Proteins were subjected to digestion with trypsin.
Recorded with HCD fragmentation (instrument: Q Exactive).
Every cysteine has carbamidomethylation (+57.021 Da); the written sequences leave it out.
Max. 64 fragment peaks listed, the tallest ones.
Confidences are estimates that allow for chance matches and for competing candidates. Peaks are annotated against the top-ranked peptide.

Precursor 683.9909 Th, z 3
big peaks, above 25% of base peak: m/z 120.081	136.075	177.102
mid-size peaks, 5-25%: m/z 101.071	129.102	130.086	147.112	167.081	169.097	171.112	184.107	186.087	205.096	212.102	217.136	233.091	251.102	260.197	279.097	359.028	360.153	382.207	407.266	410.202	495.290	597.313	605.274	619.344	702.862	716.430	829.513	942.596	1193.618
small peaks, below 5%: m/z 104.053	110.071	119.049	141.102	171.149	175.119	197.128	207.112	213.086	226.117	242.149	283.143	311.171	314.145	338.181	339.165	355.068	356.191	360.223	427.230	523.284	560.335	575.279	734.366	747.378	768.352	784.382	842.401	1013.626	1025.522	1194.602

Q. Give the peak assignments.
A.
* 136.08 = imm. Y
* 120.08 = imm. F
* 177.10 = a2
* 619.34 = y5
* 212.10 = internal PN
* 129.10 = y1-H2O
* 147.11 = y1
* 205.10 = b2
* 597.31 = y10^2
* 1193.62 = y10
* 251.10 = internal YD-CO
* 279.10 = internal YD
* 130.09 = y1-NH3
* 702.86 = y12^2
* 169.10 = internal PA
* 407.27 = y3
* 184.11 = internal PN-CO
* 260.20 = y2
* 360.15 = internal PDF
* 213.09 = internal DP
* 575.28 = internal PAYKD
* 1025.52 = y8
* 141.10 = internal PA-CO
* 734.37 = y6
* 784.38 = y13^2

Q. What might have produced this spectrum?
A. GFYDYPNPAYKDPDFLK - 0.99

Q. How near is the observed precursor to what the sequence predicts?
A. Against the calculated m/z of 683.9913, the error is -0.5 ppm.

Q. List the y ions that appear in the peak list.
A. y1, y2, y3, y5, y6, y8, y10, y12 and y13.

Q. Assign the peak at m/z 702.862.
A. m/z 702.862 corresponds to y12^2, i.e. the last 12 residues (PNPAYKDPDFLK), charge 2+.

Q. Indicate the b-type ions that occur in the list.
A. b2.